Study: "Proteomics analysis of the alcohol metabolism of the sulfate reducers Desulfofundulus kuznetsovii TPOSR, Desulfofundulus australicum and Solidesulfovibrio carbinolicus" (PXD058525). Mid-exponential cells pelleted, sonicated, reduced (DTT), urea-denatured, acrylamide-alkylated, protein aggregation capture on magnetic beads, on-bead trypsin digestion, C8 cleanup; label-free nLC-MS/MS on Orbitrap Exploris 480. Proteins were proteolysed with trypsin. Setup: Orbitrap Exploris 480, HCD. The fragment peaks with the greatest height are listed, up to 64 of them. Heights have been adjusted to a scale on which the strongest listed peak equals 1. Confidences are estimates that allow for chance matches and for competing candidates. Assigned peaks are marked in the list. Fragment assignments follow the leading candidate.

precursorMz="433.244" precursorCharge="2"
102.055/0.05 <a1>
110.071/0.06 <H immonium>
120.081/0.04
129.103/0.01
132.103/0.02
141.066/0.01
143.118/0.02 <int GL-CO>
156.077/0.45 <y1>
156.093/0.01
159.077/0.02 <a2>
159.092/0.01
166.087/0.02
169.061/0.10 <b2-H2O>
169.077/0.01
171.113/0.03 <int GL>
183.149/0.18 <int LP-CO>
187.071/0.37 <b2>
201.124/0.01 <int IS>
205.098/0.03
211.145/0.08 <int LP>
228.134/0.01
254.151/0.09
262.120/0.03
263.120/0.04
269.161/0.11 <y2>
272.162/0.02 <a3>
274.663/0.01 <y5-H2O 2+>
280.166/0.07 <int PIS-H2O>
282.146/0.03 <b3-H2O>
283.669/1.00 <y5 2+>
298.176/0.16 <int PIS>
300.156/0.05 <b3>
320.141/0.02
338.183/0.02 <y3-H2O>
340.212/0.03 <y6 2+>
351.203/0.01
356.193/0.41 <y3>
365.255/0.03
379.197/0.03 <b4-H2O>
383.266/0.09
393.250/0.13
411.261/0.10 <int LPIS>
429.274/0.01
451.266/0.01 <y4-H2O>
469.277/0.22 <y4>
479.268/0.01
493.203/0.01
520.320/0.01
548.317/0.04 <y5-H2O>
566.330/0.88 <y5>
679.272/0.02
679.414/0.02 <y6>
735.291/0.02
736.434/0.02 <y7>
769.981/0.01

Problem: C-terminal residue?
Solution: Histidine (H).

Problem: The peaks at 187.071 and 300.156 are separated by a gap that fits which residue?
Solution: The gap is 113.085, which matches leucine or isoleucine (L/I), residue mass 113.084.

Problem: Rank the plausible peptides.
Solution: EGLPISIH
Estimated probability: 0.99